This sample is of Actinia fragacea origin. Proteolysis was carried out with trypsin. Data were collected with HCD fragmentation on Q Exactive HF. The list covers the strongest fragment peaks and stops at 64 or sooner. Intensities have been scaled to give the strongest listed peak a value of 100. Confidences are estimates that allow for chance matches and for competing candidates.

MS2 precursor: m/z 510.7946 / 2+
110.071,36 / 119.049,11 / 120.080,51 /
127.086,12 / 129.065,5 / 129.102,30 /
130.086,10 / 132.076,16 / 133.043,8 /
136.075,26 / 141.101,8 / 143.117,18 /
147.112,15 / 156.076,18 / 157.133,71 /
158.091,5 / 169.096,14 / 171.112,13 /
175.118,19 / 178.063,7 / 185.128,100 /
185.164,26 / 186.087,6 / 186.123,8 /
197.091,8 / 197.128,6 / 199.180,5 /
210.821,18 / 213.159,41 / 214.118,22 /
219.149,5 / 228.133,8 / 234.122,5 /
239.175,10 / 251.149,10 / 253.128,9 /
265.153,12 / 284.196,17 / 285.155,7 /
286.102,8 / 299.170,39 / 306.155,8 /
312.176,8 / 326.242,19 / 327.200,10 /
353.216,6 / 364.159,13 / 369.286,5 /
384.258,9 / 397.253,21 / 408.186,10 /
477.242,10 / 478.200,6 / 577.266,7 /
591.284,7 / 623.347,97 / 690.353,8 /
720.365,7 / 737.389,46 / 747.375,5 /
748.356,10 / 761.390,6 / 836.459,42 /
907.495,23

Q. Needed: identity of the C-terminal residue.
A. Lysine (K).

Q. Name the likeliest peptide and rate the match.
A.
* LAVNPEHLK, probability 0.99

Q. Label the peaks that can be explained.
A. 147.112 is y1, 397.253 is y3, 623.347 is y5, 312.176 is y5²⁺, 737.389 is y6, 836.459 is y7, 907.495 is y8, 185.128 is b2, 284.196 is b3, 761.390 is b7, 129.102 is y1-H2O, 130.086 is y1-NH3, 720.365 is y6-NH3, 157.133 is a2, 143.117 is int. AV-CO, 171.112 is int. AV, 186.123 is int. VN-CO, 214.118 is int. VN, 251.149 is int. HL, 285.155 is int. AVN, 364.159 is int. PEH, 477.242 is int. PEHL, 478.200 is int. NPEH, 110.071 is Imm-H

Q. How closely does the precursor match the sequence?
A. theoretical_mz=510.7955; error=-1.7 ppm.

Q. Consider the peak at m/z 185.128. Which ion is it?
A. You are looking at b2 at m/z 185.128, which corresponds to the first 2 residues (LA), charge 1+.

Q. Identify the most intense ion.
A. Peak at m/z 185.128, assigned b2: the first 2 residues (LA), charge 1+.

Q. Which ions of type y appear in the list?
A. y1, y3, y5, y6, y7 and y8.